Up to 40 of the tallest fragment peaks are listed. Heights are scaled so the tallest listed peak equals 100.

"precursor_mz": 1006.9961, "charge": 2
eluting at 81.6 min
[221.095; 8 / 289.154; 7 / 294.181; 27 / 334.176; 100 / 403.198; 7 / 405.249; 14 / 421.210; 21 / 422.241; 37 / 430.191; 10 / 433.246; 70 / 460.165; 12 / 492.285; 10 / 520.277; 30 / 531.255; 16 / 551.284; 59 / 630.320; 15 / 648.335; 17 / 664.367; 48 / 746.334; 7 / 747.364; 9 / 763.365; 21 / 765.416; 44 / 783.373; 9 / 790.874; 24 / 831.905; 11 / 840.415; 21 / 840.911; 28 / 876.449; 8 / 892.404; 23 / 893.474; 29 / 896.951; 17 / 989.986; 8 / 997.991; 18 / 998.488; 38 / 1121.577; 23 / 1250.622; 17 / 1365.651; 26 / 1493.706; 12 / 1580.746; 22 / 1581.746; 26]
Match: GYLVSQDELDQTLEQFK (almost certain, 99%)
Monoisotopic mass: 2011.9739 Da
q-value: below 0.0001
Observed mass: 2011.978 Da
Fragment annotation: 221.095: b2+ | 294.181: y2+ | 334.176: b3+ | 405.249: a4+ | 422.241: y3+ | 430.191: int(VSQD) | 433.246: b4+ | 460.165: int(SQDE) | 492.285: a5+ | 520.277: b5+ | 551.284: y4+ | 630.320: b6-H2O+ | 648.335: b6+ | 664.367: y5+ | 746.334: b7-NH3+ | 747.364: y12++ | 763.365: b7+ | 765.416: y6+ | 790.874: y13++ | 831.905: y14-NH3++ | 840.415: y14++ | 840.911: y14++ isotope | 876.449: y7-NH3+ | 892.404: b8+ | 893.474: y7+ | 896.951: y15++ | 997.991: precursor-H2O++ | 998.488: precursor-NH3++ | 1121.577: y9+ | 1250.622: y10+ | 1365.651: y11+ | 1493.706: y12+ | 1580.746: y13+ | 1581.746: y13+ isotope

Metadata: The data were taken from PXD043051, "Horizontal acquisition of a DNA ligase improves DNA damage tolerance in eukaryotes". The sample analysed here came from Adineta vaga. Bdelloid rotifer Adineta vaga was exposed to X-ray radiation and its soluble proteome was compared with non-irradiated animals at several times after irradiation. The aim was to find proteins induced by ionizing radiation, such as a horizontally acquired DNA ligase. Proteins were cut into peptides with trypsin. The peptides were measured on timsTOF Pro.